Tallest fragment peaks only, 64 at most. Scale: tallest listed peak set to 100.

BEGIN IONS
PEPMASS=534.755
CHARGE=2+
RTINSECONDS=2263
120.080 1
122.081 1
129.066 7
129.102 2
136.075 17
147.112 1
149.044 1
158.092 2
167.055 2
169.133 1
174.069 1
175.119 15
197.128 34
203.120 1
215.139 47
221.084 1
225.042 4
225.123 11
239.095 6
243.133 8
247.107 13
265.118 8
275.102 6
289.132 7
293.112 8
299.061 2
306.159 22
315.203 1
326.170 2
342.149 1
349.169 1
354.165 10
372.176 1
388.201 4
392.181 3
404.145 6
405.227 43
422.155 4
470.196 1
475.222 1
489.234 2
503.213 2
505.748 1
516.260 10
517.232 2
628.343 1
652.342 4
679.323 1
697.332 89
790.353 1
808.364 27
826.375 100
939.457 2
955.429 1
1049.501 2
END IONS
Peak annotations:
  175.119 y1
  306.159 y2
  405.227 y3
  697.332 y5
  349.169 y5²⁺
  826.375 y6
  939.457 y7
  243.133 b2
  372.176 b3
  158.092 y1-NH3
  289.132 y2-NH3
  388.201 y3-NH3
  516.260 y4-H2O
  679.323 y5-H2O
  808.364 y6-H2O
  225.123 b2-H2O
  354.165 b3-H2O
  517.232 b4-H2O
  215.139 a2
  265.118 int EY-CO
  275.102 int EY-H2O
  293.112 int EY
  392.181 int YEV
  404.145 int EYE-H2O
  422.155 int EYE
  136.075 Imm-Y
Best candidate: EIEYEVMR, 99%
PTMs: none
Chemical formula: C46H73N11O16S
Intensity explained: 82%
Backbone bonds with an ion: 6 of 7
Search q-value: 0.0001
Source protein: Carbamoyl phosphate synthase large chain (carB, P63739)
Position in protein: 215-222
Taxon: Staphylococcus aureus
Measured neutral mass: 1067.495 Da
Order taken from the database: Y4-E5

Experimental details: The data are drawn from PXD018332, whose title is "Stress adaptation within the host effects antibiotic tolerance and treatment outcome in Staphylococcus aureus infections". The sample was obtained from Staphylococcus aureus. The study asks how host-mediated stress (acidic pH, neutrophils, murine abscesses) and antibiotic treatment promote antibiotic-tolerant persisters in Staphylococcus aureus. Proteomics of insoluble protein fractions was used to link protein aggregation with dormancy and regrowth. Digestion protease: trypsin. The peptides were measured on Q Exactive.